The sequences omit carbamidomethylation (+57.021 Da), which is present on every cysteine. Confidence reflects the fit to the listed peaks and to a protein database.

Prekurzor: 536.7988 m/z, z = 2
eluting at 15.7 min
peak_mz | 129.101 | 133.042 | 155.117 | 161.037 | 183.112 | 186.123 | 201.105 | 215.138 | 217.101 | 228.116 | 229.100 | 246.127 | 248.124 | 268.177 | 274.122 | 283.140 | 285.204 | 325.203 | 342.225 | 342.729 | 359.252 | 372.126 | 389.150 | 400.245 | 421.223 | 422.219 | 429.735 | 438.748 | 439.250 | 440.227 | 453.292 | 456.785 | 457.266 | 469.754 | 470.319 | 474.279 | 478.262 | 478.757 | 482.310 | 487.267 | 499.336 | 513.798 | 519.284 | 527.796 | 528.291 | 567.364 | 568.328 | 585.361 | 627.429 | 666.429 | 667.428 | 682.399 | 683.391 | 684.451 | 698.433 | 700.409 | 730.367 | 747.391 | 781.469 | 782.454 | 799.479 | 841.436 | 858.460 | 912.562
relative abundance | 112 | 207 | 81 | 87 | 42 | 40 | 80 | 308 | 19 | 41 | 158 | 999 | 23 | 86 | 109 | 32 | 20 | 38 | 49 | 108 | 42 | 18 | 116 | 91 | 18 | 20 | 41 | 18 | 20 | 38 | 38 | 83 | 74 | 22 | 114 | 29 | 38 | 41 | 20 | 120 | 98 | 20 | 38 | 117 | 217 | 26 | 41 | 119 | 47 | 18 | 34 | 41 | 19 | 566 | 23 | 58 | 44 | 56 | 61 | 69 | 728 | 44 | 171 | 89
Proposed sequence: CLDGKRKPV (confidence 99%)
Modified residues: only the fixed ones; Calculated monoisotopic mass: 1071.5859 Da; Error: -2.7 ppm; Bond coverage: 8 of 8; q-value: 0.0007; Protein match: Lactotransferrin (LTF, P02788); Organism: Homo sapiens
Peak annotations: 133.042 = a1 | 186.123 = internal-GK | 215.138 = y2 | 246.127 = a2 | 274.122 = b2 | 285.204 = internal-KR | 342.225 = internal-GKR | 342.729 = y6^2+ | 389.150 = b3 | 400.245 = y7^2+ | 421.223 = b7-NH3^2+ | 429.735 = b7^2+ | 456.785 = y8^2+ | 470.319 = internal-GKRK | 478.262 = b8^2+ | 482.310 = y4-NH3 | 499.336 = y4 | 527.796 = precursor-H2O^2+ | 528.291 = precursor-NH3^2+ | 627.429 = y5 | 667.428 = y6-NH3 | 684.451 = y6 | 730.367 = b6 | 781.469 = y7-H2O | 782.454 = y7-NH3 | 799.479 = y7 | 841.436 = b7-NH3 | 858.460 = b7 | 912.562 = y8

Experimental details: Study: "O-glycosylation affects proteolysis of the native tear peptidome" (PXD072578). The sample was sourced from Homo sapiens. Conditions of this sample: material: tear fluid; extract: endogenous peptides (10 kDa filtrate). The peptides were analyzed without enzymatic digestion. Acquisition: HCD on Orbitrap Eclipse.